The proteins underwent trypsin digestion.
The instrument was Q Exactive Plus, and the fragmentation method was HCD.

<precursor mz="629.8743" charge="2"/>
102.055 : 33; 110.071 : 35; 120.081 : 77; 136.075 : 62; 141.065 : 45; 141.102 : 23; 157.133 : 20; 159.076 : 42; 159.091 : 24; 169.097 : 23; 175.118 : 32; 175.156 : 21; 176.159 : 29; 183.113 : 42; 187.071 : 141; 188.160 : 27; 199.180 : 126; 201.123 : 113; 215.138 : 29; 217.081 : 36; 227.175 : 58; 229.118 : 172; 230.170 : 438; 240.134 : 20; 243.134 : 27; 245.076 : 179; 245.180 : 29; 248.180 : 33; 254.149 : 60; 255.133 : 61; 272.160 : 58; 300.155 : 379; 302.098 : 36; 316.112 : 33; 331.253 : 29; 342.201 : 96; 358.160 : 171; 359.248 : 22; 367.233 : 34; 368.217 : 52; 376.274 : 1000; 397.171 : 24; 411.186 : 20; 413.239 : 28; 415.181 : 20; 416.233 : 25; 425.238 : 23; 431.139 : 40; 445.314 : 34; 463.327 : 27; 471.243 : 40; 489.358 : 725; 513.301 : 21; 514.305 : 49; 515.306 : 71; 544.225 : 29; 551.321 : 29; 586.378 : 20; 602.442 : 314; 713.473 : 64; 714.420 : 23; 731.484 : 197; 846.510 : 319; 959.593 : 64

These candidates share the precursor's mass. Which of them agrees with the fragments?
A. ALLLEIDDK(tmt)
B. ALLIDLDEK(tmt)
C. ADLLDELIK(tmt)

The answer is C.

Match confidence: secure, 99%
Identified fragments: 376.274 (y1), 489.358 (y2), 230.170 (cleaved tag), 300.155 (b3), 846.510 (y5), 602.442 (y3), 731.484 (y4), 245.076 (int. DE), 229.118 (int. DL), 358.160 (int. LDE), 187.071 (b2), 199.180 (int. LL-CO), 201.123 (int. DL-CO), 342.201 (int. DLL), 713.473 (y4-H2O), 959.593 (y6), 272.160 (a3), 227.175 (int. LL), 159.076 (a2), 471.243 (int. LLDE), 217.081 (int. DE-CO), 102.055 (imm(E)), 215.138 (int. EL-CO), 413.239 (b4), 243.134 (int. EL), 359.248 (y1-NH3)